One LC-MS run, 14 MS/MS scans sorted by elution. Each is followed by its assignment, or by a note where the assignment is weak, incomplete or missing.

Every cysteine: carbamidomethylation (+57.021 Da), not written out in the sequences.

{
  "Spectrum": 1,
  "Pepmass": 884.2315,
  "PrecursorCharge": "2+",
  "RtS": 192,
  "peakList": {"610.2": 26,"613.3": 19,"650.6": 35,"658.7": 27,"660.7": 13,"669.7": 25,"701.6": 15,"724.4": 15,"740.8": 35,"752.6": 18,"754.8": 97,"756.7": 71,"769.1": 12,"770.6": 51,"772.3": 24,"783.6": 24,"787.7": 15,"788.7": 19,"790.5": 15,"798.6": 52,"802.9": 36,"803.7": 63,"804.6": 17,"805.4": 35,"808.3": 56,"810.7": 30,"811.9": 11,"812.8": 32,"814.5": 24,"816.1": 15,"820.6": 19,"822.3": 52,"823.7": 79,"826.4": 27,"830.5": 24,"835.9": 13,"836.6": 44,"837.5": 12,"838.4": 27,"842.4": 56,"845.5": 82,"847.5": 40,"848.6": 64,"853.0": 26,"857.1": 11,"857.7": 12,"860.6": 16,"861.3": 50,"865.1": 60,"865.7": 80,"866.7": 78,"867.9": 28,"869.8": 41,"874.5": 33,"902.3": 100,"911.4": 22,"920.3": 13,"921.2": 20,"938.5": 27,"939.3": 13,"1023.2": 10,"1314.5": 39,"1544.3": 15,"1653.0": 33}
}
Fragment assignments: no assignments
Proposed sequence: none found

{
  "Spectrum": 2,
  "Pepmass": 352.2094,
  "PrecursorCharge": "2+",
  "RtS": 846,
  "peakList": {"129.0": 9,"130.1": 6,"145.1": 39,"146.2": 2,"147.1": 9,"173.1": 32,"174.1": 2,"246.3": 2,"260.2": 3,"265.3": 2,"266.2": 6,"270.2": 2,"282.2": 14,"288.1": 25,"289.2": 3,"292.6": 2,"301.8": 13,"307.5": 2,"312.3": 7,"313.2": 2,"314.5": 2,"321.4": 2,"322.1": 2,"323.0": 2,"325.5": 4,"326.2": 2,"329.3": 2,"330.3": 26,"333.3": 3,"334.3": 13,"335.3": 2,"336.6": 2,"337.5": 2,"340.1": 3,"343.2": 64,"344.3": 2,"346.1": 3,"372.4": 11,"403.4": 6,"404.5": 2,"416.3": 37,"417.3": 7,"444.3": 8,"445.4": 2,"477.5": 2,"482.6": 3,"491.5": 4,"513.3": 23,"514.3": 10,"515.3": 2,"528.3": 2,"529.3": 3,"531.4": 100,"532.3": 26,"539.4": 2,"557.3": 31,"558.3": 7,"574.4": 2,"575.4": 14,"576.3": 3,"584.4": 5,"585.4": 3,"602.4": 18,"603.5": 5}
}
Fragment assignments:
y4: 444.3
y5: 531.4
y6: 602.4
y6^2: 301.8
b2: 173.1
b3: 260.2
b5: 416.3
b6: 529.3
y2-H2O: 270.2
y5-H2O: 513.3
y6-H2O: 584.4
a2: 145.1
prec-H2O^2: 343.2
b5 13C: 417.3
y4 13C: 445.4
y5 13C: 532.3
y6 13C: 603.5
Proposed sequence: TASVGLR 0.60

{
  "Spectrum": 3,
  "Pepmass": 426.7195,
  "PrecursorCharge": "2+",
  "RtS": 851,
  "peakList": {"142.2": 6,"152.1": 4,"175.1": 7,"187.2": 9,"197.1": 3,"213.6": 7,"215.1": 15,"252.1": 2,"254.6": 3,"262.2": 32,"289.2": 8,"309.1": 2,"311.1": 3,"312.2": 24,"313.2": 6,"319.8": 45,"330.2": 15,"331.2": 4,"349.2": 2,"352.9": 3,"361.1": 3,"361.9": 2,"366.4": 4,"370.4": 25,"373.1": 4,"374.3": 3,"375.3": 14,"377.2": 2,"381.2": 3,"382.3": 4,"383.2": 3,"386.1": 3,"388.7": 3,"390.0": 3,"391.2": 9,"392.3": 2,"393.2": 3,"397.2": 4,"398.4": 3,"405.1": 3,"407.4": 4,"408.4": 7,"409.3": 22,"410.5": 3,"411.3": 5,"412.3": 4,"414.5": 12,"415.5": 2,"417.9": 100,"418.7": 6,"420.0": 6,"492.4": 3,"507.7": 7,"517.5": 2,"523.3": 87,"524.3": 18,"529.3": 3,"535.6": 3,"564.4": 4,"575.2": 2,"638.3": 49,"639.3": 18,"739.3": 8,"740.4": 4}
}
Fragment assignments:
y1: 175.1
y2: 289.2
y4: 523.3
y4^2: 262.2
y5: 638.3
y5^2: 319.8
y6: 739.3
y6^2: 370.4
b2: 215.1
b3: 330.2
b5: 564.4
b2-H2O: 197.1
b3-H2O: 312.2
b4-H2O: 409.3
a2: 187.2
prec-H2O^2: 417.9
y4 13C: 524.3
y5 13C: 639.3
y6 13C: 740.4
Proposed sequence: LTDPHNR 0.75

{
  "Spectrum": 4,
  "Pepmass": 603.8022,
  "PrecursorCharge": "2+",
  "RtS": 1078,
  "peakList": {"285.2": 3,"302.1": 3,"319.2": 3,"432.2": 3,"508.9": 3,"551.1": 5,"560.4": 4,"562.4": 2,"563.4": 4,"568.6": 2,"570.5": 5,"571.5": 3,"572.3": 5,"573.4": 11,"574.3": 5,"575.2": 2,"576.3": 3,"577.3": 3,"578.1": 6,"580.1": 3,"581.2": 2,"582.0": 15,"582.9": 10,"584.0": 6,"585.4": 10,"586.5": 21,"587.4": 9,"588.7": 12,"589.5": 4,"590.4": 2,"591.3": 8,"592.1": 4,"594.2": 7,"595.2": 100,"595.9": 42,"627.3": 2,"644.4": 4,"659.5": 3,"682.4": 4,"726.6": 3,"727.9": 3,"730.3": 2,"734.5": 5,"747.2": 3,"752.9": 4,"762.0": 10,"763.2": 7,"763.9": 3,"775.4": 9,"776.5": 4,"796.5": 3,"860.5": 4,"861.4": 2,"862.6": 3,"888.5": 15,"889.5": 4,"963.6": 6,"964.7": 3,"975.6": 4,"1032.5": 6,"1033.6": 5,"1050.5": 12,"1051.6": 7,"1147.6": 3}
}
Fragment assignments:
y3: 319.2
y5: 563.4
y7: 734.5
y9: 963.6
y10: 1050.5
b6: 644.4
b7: 775.4
b8: 888.5
b9: 975.6
b6-NH3: 627.3
a8: 860.5
prec-H2O^2: 595.2
b7 13C: 776.5
b8 13C: 889.5
y9 13C: 964.7
y10 13C: 1051.6
Proposed sequence: RSTQGNMISGR 0.99
Chemical formula: C46H83N19O17S
Intensity explained: 39%
Order not shown by the fragments: T3-Q4, G5-N6, G10-R11

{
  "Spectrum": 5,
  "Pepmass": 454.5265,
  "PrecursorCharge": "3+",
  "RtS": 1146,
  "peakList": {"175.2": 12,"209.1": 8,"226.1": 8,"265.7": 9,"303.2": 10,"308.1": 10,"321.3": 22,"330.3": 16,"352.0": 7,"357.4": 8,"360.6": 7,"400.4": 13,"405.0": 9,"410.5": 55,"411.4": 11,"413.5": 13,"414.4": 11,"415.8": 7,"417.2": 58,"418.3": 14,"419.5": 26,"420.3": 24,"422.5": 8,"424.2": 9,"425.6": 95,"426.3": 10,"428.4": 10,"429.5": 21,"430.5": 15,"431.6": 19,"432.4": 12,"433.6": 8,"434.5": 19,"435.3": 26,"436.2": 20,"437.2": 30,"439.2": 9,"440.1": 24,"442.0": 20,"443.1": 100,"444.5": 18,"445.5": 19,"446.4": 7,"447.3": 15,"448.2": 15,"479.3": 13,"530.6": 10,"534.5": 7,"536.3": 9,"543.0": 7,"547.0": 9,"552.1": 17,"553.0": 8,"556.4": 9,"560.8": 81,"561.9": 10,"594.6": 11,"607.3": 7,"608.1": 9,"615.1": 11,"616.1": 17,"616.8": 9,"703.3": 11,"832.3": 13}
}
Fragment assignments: no assignments
Proposed sequence: not identified

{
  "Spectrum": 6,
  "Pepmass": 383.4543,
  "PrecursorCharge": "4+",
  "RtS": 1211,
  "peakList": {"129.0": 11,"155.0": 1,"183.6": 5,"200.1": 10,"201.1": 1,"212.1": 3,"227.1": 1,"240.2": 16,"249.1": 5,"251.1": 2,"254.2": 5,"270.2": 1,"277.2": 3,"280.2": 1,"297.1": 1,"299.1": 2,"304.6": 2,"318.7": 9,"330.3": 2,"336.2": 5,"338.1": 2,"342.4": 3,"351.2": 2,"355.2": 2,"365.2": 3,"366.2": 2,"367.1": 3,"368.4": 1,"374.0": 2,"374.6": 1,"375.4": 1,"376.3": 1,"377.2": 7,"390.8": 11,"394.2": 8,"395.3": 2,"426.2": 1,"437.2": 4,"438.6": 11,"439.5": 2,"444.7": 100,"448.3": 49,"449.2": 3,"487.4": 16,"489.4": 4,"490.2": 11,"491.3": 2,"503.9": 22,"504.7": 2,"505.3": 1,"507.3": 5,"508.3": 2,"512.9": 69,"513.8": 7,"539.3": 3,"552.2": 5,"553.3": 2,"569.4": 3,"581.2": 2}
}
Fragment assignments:
y6^2: 390.8
y7^2: 448.3
y8^2: 512.9
y9^2: 569.4
y11^3: 444.7
y12^3: 487.4
b2: 200.1
b4: 394.2
b5: 507.3
b6^2: 318.7
y8-H2O^2: 503.9
b4-NH3: 377.2
b5-NH3: 490.2
b4 13C: 395.3
b5-NH3 13C: 491.3
Proposed sequence: AKPPLEDAKDQYR 0.99
Chemical formula: C67H107N19O22
Intensity explained: 69%
Order not shown by the fragments: A8-R13

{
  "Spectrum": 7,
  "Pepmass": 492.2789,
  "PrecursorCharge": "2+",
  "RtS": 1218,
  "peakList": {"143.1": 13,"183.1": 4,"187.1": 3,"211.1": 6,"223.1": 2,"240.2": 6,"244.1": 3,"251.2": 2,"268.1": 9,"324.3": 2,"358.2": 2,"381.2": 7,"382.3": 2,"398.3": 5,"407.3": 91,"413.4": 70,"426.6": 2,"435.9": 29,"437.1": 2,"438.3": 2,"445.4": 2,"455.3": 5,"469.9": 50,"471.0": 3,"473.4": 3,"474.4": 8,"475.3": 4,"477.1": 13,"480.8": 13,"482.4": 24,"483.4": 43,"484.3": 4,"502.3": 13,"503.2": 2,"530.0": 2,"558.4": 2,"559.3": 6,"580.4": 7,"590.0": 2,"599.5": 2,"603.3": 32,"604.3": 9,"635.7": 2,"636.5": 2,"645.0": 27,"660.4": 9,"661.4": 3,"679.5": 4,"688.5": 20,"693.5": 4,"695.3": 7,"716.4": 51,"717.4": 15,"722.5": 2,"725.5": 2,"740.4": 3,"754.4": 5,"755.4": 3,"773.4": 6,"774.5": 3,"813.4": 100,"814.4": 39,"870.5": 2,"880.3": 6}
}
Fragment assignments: no assignments
Proposed sequence: not identified

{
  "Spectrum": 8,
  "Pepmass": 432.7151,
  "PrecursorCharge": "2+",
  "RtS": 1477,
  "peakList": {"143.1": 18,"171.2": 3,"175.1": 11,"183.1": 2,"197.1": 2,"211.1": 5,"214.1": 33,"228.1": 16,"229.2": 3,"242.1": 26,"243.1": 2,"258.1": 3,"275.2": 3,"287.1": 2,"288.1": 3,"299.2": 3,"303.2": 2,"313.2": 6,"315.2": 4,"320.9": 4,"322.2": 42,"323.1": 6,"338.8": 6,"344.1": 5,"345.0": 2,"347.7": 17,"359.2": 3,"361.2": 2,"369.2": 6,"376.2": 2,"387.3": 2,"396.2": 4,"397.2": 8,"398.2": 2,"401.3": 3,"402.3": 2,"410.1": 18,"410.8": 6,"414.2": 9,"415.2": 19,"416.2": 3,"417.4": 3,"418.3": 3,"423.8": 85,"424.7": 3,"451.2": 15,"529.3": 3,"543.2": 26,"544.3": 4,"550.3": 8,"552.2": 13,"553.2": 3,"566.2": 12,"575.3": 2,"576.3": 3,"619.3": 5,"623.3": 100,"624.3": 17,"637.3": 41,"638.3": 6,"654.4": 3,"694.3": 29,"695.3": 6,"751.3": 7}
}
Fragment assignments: no assignments
Proposed sequence: no reliable match

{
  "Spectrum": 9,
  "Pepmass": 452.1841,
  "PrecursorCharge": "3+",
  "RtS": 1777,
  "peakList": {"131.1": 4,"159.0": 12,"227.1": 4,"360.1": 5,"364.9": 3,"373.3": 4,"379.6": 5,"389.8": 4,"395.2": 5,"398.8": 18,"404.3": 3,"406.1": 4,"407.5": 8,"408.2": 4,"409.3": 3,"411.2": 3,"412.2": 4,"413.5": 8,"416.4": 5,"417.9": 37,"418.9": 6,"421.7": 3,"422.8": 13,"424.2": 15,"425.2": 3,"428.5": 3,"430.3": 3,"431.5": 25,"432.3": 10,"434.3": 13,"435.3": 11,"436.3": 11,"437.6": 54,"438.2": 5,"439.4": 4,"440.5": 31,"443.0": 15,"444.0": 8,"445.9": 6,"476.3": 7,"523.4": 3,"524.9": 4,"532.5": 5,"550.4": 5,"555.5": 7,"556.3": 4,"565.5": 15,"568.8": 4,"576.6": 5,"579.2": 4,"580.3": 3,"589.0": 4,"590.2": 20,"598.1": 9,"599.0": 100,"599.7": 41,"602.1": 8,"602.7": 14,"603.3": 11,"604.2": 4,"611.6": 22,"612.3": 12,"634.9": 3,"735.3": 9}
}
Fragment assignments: no assignments
Proposed sequence: no peptide assigned

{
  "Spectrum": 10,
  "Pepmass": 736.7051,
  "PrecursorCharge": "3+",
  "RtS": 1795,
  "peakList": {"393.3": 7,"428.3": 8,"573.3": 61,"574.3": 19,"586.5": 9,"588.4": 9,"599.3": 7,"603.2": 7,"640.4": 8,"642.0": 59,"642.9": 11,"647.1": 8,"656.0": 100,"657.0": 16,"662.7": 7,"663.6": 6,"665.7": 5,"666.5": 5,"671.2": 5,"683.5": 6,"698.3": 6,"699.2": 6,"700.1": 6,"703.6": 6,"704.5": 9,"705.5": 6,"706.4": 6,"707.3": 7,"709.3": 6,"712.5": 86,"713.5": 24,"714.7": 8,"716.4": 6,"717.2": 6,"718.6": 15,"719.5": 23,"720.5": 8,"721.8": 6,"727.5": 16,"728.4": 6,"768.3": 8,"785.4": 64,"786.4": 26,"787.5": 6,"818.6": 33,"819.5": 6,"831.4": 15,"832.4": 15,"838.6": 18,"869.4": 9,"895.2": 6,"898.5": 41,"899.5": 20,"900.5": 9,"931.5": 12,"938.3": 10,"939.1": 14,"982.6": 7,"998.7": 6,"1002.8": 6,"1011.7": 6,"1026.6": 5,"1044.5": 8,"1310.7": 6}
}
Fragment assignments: no assignments
Proposed sequence: unassigned

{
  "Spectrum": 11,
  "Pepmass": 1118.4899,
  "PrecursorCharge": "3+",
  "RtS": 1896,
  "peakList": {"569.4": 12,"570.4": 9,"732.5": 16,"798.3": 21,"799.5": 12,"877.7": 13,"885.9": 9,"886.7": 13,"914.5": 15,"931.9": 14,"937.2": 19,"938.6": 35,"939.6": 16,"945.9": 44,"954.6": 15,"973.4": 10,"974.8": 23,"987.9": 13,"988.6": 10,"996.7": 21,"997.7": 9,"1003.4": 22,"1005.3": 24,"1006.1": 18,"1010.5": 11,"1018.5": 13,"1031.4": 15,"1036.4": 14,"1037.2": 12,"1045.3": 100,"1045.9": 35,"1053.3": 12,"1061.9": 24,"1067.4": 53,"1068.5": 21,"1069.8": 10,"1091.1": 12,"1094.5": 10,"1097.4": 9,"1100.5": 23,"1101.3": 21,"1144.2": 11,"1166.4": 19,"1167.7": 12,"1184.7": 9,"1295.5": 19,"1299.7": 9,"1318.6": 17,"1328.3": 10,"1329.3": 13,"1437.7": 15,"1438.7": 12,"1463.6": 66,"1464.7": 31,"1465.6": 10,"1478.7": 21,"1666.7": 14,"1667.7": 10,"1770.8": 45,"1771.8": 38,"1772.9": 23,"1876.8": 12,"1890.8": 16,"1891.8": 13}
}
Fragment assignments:
y8: 1010.5
y9: 1067.4
y10: 1166.4
y11: 1295.5
y13: 1463.6
y13^2: 732.5
y17^2: 938.6
y18^2: 1018.5
y30^3: 1069.8
b10: 1031.4
b13: 1318.6
b14: 1478.7
b18: 1890.8
b18^2: 945.9
b21^2: 1094.5
b22^2: 1144.2
b26^2: 1329.3
b11-H2O: 1100.5
a10: 1003.4
y9 13C: 1068.5
y13 13C: 1464.7
b18 13C: 1891.8
Proposed sequence: M(ox)TDAAGNKPESVTCPSDLPAEVGAELNCEM(ox)K 0.90
Chemical formula: C135H221N37O54S4
Intensity explained: 40%
Order not shown by the fragments: T2-E10, S11-T13, P15-L18, P19-A20, A24-L26, N27-K31

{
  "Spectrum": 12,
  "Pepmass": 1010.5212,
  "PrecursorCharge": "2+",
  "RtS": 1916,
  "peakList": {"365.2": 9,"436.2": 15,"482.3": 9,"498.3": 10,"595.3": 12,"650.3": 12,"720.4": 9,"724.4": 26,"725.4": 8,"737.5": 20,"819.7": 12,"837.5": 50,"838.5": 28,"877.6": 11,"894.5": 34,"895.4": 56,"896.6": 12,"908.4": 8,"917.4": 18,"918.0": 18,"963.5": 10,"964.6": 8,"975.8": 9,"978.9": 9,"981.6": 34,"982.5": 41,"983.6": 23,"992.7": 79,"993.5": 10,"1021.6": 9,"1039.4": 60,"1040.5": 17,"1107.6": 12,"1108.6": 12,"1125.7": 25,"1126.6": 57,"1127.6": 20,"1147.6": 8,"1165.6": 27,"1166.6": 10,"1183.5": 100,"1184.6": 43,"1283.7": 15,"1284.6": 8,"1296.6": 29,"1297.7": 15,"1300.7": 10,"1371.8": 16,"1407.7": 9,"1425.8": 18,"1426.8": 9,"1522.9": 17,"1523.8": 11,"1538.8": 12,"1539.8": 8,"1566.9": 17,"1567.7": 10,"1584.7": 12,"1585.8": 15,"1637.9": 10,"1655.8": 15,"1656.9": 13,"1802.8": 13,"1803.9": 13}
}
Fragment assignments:
y4: 436.2
y6: 650.3
y7: 737.5
y8: 838.5
y9: 895.4
y10: 982.5
y11: 1039.4
y12: 1126.6
y13: 1183.5
y14: 1296.6
y15: 1425.8
y16: 1538.8
y17: 1637.9
y17^2: 819.7
y19^2: 917.4
b5: 482.3
b6: 595.3
b7: 724.4
b8: 837.5
b9: 894.5
b10: 981.6
b12: 1125.7
b14: 1283.7
b17: 1584.7
b18: 1655.8
b19: 1802.8
y7-NH3: 720.4
y12-H2O: 1108.6
y13-H2O: 1165.6
y15-H2O: 1407.7
y19-H2O^2: 908.4
b10-H2O: 963.5
b12-H2O: 1107.6
b17-H2O: 1566.9
y3 or b4-H2O: 365.2
y9-H2O or b9-NH3: 877.6
b7 13C: 725.4
y9 13C: 896.6
y10 13C: 983.6
y11 13C: 1040.5
y12 13C: 1127.6
y13 13C: 1184.6
b14 13C: 1284.6
y14 13C: 1297.7
y15 13C: 1426.8
y16 13C: 1539.8
b17-H2O 13C: 1567.7
b18 13C: 1656.9
b19 13C: 1803.9
Proposed sequence: DAPVVLEIGSGSGTSTLAM(ox)AK 0.99
Chemical formula: C85H146N22O32S
Intensity explained: 82%
Order not shown by the fragments: D1-A2, P3-V4, T16-L17, A20-K21

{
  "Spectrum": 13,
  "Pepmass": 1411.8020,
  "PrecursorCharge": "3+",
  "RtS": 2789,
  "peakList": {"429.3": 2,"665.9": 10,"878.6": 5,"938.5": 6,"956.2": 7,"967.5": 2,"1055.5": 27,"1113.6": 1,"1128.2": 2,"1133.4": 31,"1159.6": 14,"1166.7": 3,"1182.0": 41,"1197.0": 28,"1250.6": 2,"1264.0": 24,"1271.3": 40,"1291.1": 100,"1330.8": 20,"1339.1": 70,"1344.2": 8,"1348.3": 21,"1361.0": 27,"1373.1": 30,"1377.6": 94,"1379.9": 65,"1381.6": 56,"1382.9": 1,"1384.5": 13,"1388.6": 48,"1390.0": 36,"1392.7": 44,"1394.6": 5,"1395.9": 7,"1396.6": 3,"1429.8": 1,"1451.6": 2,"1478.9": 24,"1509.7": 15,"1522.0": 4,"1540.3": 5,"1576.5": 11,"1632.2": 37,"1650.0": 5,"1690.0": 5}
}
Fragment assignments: no assignments
Proposed sequence: unknown

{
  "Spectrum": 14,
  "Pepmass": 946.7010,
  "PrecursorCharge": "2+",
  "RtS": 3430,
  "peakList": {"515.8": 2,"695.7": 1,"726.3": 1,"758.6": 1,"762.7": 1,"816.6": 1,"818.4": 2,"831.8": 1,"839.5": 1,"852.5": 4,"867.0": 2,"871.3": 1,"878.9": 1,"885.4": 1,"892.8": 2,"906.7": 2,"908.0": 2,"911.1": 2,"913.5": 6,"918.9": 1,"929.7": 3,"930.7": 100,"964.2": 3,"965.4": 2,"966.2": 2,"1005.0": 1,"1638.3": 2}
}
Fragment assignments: no assignments
Proposed sequence: no peptide assigned

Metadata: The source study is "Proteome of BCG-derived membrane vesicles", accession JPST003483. This one is from Mycobacterium tuberculosis variant bovis BCG. The proteomes of membrane vesicles (extracellular vesicles) from Mycobacterium bovis BCG were compared between two culture conditions: static culture in Sauton's medium, used for vaccine production, and planktonic culture in Mueller-Hinton II broth. Two samples came from each condition. Recorded for this sample: strain: BCG; material: membrane vesicles; extract: SDS-PAGE in-gel tryptic digest. Proteins were subjected to digestion with trypsin. Analysis was carried out on LTQ Orbitrap Velos Pro. Expect fragment mass errors of up to 0.5 m/z.